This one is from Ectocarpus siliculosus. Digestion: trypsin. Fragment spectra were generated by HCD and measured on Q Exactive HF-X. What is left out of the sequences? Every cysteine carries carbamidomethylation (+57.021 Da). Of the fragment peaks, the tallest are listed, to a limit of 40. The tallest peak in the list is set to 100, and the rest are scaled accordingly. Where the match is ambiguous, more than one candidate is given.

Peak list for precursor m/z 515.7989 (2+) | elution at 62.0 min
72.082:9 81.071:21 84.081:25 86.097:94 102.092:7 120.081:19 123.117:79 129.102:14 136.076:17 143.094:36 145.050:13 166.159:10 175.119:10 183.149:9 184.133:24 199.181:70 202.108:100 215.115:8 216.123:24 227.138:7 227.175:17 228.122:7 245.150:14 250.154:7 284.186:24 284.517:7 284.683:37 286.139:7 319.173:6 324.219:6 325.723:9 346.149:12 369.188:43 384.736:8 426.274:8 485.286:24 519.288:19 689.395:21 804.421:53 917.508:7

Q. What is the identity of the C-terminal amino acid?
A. That is arginine (R).

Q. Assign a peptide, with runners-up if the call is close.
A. LLDGLSLGSR
Confidence in the match: 99%
Lower-ranked matches: n/a

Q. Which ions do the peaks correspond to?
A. 86.10 is imm(L/I); 175.12 is y1+; 199.18 is a2+; 227.18 is b2+; 286.14 is LDG internal; 319.17 is y3+; 519.29 is y5+; 689.40 is y7+; 804.42 is y8+; 917.51 is y9+

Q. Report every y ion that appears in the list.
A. y1, y3, y5, y7, y8 and y9.

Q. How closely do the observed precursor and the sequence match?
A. The calculated m/z is 515.7982, so the error is +1.3 ppm.

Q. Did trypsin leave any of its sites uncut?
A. Missed sites: 0.